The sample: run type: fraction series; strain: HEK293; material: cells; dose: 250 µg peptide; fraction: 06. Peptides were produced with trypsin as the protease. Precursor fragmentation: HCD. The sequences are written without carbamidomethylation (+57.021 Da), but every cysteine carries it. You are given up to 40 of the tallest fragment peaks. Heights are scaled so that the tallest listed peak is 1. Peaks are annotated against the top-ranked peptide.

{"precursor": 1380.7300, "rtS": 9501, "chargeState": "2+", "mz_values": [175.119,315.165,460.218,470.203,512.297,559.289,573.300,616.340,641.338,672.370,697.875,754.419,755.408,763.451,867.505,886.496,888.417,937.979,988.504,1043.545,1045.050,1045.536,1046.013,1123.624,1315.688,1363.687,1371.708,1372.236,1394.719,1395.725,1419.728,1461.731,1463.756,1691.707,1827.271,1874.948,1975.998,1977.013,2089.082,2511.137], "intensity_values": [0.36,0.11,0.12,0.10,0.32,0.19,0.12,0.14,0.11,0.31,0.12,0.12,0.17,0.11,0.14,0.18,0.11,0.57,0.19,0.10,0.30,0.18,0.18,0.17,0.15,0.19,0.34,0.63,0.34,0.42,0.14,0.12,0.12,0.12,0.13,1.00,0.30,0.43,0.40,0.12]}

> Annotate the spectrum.
175.12: y1
512.30: y4
641.34: y5
754.42: y6
867.51: y7
1123.62: y10
1874.95: y17
937.98: y17^2
1976.00: y18
988.50: y18^2
2089.08: y19
1045.05: y19^2
315.17: b3
559.29: b5
672.37: b6
886.50: b8
1315.69: b12
1371.71: prec-H2O^2
1372.24: prec-NH3^2
460.22: int(SQML)
1977.01: y18 13C

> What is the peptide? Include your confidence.
1) VSQMLILTPFQGQGHGAQLLETVHR	almost certain

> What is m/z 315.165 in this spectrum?
You are looking at b3 at m/z 315.165, which corresponds to the first 3 residues (VSQ), charge 1+.